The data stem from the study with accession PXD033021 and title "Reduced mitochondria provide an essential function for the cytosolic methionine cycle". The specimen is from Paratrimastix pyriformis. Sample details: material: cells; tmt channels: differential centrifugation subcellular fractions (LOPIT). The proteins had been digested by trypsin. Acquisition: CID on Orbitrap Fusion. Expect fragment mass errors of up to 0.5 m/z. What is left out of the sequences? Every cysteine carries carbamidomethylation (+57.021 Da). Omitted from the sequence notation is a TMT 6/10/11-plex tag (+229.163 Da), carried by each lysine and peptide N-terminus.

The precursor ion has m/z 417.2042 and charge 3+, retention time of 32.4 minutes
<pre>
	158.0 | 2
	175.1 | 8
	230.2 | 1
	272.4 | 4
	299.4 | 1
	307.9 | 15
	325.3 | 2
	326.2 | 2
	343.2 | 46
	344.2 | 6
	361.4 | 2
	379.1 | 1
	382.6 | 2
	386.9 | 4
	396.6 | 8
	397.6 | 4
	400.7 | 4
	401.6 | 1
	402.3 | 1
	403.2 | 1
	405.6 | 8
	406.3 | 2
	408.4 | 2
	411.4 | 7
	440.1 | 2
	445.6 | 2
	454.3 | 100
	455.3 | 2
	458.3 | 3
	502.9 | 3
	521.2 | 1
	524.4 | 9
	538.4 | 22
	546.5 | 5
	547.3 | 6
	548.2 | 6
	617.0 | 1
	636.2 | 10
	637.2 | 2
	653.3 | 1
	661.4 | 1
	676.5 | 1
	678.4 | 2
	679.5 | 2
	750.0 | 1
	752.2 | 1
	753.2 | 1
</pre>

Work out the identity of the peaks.
  175.1 y1
  343.2 y3
  458.3 y4
  307.9 y5²⁺
  361.4 b1
  636.2 b3
  396.6 b4²⁺
  454.3 b5²⁺
  502.9 b6²⁺
  538.4 b7²⁺
  637.2 b3+i

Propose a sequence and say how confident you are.
MCDRDPAR
Certainty: 99%

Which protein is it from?
non-specific serine/threonine protein kinase (PAPYR_9450, A0ABQ8U8A2), residues 898 to 905.

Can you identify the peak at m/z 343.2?
That's y3 at m/z 343.2, in other words the last 3 residues (PAR), charge 1+.